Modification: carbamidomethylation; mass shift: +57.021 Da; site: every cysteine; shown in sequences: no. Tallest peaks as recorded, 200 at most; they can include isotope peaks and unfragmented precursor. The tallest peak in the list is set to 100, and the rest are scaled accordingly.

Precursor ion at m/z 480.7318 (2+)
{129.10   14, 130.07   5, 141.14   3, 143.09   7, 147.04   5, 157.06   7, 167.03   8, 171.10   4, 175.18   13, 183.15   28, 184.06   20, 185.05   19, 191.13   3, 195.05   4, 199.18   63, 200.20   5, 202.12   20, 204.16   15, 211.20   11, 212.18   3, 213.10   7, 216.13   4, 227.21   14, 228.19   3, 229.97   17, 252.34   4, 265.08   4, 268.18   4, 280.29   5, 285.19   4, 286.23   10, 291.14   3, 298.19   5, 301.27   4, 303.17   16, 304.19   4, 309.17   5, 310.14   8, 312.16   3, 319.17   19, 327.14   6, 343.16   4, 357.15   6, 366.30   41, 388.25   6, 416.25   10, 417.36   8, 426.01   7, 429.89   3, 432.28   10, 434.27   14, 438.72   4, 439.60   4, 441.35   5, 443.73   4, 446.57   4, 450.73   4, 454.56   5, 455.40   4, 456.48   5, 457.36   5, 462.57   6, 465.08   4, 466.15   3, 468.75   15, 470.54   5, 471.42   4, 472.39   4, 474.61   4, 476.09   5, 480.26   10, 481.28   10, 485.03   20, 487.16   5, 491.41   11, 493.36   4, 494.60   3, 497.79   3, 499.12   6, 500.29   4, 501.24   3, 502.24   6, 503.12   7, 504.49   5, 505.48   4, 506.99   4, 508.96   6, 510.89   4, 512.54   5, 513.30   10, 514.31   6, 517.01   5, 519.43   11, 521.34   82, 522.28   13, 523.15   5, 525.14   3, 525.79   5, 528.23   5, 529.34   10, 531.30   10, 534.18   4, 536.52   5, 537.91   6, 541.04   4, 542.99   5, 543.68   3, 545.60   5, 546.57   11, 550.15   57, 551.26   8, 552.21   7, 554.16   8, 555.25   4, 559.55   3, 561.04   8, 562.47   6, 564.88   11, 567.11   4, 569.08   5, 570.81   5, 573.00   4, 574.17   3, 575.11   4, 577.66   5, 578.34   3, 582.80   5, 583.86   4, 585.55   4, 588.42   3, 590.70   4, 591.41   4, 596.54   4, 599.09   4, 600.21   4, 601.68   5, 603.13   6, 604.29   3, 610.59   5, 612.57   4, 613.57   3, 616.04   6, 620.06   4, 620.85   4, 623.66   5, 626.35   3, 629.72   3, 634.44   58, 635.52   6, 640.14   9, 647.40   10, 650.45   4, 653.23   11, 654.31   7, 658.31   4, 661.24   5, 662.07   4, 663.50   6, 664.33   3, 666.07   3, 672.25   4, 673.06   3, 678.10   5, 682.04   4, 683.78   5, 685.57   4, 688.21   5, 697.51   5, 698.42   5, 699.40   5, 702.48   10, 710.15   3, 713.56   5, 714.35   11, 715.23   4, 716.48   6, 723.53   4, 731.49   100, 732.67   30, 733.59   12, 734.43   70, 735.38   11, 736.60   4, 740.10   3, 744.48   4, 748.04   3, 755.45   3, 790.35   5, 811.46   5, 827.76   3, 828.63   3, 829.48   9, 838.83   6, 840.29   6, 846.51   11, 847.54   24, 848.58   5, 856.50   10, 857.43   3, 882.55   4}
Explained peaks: 731.49 is y(6), 521.34 is y(4), 634.44 is y(5), 366.30 is y(6)(2+), 732.67 is y(6)+i, 202.12 is a(2), 229.97 is b(2), 303.17 is y(2), 434.27 is y(3), 522.28 is y(4)+i, 175.18 is y(1), 846.51 is y(7), 286.23 is y(2)-NH3, 416.25 is y(3)-H2O, 829.48 is y(7)-NH3, 213.10 is b(2)-NH3, 327.14 is b(3), 635.52 is y(5)+i, 658.31 is b(6)
Ranking:
* NDPLSMQR	99%
PTMs: none
Theoretical neutral mass: 959.4495 Da
Mass error: -0.4 ppm
Matched intensity: 27%
Bonds covered: 7 of 7
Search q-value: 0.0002
Source protein: Chaperone protein DnaK (dnaK, O32464)
Residues: 254-261

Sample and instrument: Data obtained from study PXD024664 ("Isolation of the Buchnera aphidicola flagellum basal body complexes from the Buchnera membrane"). The sample analysed here came from Buchnera aphidicola str. APS (Acyrthosiphon pisum). Tests a procedure to isolate flagellum basal body complexes from the membrane of the aphid endosymbiont Buchnera aphidicola. Samples were taken at five successive purification steps (lysate, pH 10, first spin, third spin, final pellet) and analysed by proteomics to follow the enrichment of flagellum-related proteins. Experimental condition: strain: APS (symbiont of Acyrthosiphon pisum); material: Buchnera cells isolated from pea aphids; host: Acyrthosiphon pisum line LSR1, 4th instar. Digestion: trypsin. Analysis was carried out on Orbitrap Fusion. Fragments were measured at unit resolution, so match them within 0.5 m/z.